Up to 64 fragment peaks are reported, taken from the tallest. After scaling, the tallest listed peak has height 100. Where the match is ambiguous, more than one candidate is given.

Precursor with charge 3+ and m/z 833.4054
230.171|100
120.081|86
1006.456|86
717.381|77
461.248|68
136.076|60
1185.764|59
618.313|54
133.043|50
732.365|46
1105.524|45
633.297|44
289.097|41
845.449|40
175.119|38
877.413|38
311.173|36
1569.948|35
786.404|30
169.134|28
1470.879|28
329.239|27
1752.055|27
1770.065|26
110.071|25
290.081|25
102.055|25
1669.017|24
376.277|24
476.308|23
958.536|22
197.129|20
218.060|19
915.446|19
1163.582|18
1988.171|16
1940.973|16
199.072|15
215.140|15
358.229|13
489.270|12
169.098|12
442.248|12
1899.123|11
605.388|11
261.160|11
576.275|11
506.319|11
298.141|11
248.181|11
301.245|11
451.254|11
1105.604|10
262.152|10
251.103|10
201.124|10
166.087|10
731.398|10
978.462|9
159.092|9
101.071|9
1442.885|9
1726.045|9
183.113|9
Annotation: 175.119 [y1 +R], 262.152 [y2 +S], 461.248 [y4 +AQ], 576.275 [y5 +D], 633.297 [y6 +G], 732.365 [y7 +V], 845.449 [y8 +I], 958.536 [y9 +L], 1105.604 [y10 +F], 358.229 [b1 +(tmt)-Q], 489.270 [b2 +M], 618.313 [b3 +E], 717.381 [b4 +V], 877.413 [b5 +C(cam)], 1006.456 [b6 +E], 1105.524 [b7 +V], 978.462 [a6], 218.060 [internal C(cam)G], 261.160 [internal FL], 289.097 [internal C(cam)GA], 290.081 [internal C(cam)E], 101.071 [imm Q], 102.055 [imm E], 120.081 [imm F], 133.043 [imm C(cam)], 230.171 [cleaved tag]
Ranking:
  (tmt)-QMEVC(cam)EVC(cam)GAFLIVGDAQSR: 99%
Mods: a TMT 6/10/11-plex tag on the N-terminus, carbamidomethylation on C5 and carbamidomethylation on C8; Elemental formula: C102[13C]4H173N28[15N]O34S3; Backbone bonds with an ion: 16 of 19; Neutral mass: 2497.194 Da; Order not shown by the fragments: C8-A10, A17-Q18

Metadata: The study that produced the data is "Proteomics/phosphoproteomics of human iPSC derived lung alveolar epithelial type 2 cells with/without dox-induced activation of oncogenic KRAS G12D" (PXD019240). Sample source (organism): Homo sapiens. Recorded for this sample: strain: iPSC line with NKX2-1 GFP and SFTPC tdTomato reporters; material: iPSC-derived alveolar epithelial type 2 cells; genotype: doxycycline-inducible KRAS G12D in AAVS1; extract: whole proteome; tmt mix: doxycycline vs vehicle. Protease for the digest: trypsin. The experiment used Q Exactive HF-X as its mass spectrometer. Multiply charged fragments may be listed at their singly charged m/z, since the data were charge-deconvoluted.